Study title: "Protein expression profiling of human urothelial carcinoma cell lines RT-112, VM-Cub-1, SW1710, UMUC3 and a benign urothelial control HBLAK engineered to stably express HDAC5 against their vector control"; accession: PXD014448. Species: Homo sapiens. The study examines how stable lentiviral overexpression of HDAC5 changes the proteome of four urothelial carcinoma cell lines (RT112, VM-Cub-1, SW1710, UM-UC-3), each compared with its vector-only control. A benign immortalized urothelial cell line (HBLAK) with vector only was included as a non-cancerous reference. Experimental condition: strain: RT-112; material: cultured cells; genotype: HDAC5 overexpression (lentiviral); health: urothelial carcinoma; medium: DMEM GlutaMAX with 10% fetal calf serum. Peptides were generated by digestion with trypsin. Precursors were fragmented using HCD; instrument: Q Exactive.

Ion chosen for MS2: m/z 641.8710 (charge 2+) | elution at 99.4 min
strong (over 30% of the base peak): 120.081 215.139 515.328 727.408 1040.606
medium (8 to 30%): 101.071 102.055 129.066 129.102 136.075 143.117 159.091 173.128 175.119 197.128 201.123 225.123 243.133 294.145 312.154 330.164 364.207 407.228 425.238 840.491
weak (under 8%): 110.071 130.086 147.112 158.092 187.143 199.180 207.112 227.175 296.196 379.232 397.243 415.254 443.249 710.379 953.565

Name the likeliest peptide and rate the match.
- EISLLPDNLLR	firm, 99%

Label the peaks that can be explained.
102.055: a1; 158.092: y1-17; 173.128: int IS-28; 175.119: y1; 199.180: int LL-28; 201.123: int IS; 215.139: a2; 225.123: b2-18; 227.175: int LL; 243.133: b2; 312.154: b3-18; 330.164: b3; 364.207: y6^2; 415.254: a4; 425.238: b4-18; 443.249: b4; 515.328: y4; 710.379: y6-17; 727.408: y6; 840.491: y7; 1040.606: y9

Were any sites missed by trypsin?
It has none.

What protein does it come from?
[Pyruvate dehydrogenase (acetyl-transferring)] kinase isozyme 1, mitochondrial (PDK1, Q15118), residues 93 to 103.